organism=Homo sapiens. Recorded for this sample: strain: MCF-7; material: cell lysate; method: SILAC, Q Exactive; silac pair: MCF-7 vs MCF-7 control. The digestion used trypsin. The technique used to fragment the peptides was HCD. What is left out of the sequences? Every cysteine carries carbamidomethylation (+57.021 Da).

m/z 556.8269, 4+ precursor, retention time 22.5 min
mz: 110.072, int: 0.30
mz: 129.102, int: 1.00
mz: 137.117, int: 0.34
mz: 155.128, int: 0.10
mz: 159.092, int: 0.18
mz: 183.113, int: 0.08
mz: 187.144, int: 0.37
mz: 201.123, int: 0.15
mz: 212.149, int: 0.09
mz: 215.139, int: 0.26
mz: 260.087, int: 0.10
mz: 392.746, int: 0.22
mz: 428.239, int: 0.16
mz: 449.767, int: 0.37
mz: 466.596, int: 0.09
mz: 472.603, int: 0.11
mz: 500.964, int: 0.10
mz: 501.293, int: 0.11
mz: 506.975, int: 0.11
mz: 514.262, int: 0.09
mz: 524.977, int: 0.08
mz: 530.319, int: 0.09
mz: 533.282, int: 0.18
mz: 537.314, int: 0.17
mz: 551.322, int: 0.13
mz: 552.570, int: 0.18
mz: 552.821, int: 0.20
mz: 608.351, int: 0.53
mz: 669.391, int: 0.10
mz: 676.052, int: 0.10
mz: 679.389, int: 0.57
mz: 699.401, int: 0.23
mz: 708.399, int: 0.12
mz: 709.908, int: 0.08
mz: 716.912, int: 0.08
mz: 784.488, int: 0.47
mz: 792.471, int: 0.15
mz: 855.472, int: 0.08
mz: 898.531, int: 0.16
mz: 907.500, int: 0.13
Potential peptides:
  KAAKLKEKYEKDIAAYRAK: 90%
Modified residues: none; Backbone bonds with an ion: 6 of 18; Precursor neutral mass: 2223.278 Da
What each peak is:
129.102  y(1)-H2O
183.113  b(2)-NH3
201.123  y(2)-NH3
537.314  y(4)
552.570  precursor-NH3++++
552.821  precursor-NH3++++ 13C
608.351  y(5)
679.389  y(6)
699.401  y(18)+++
708.399  b(12)-NH3++
716.912  b(12)++
792.471  y(7)
907.500  y(8)